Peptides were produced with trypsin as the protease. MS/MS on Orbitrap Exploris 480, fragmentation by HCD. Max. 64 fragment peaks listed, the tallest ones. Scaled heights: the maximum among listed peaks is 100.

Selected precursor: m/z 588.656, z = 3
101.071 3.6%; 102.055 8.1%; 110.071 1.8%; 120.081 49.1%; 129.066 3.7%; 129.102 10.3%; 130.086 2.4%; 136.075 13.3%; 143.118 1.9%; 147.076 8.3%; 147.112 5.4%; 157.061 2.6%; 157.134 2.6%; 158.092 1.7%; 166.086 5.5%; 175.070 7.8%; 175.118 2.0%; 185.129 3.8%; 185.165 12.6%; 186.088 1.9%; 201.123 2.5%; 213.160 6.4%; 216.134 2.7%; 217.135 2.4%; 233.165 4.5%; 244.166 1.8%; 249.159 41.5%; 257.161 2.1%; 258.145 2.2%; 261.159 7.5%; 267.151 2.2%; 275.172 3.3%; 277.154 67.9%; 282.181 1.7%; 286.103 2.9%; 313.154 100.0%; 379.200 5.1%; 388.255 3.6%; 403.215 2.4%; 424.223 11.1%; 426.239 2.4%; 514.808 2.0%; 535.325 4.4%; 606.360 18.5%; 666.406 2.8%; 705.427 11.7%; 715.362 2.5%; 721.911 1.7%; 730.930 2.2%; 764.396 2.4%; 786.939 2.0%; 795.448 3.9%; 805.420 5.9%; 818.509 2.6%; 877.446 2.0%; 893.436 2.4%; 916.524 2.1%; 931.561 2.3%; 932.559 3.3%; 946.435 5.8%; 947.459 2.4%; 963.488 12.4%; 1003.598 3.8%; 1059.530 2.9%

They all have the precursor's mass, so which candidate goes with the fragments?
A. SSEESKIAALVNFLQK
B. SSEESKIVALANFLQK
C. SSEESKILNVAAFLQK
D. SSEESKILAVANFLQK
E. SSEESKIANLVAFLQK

Answer E: SSEESKIANLVAFLQK. The number of matched b and y ions is 10 for A, 9 for B, 10 for C, 9 for D and 15 for E.

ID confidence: very strong, 99%
What each peak is: 147.112 [y1]; 275.172 [y2]; 388.255 [y3]; 535.325 [y4]; 606.360 [y5]; 705.427 [y6]; 818.509 [y7]; 932.559 [y8]; 1003.598 [y9]; 666.406 [y12++]; 730.930 [y13++]; 795.448 [y14++]; 175.070 [b2]; 946.435 [b9]; 1059.530 [b10]; 129.102 [y1-H2O]; 130.086 [y1-NH3]; 257.161 [y2-H2O]; 258.145 [y2-NH3]; 721.911 [y13-H2O++]; 786.939 [y14-NH3++]; 157.061 [b2-H2O]; 286.103 [b3-H2O]; 147.076 [a2]; 101.071 [imm. Q]; 102.055 [imm. E]; 120.081 [imm. F]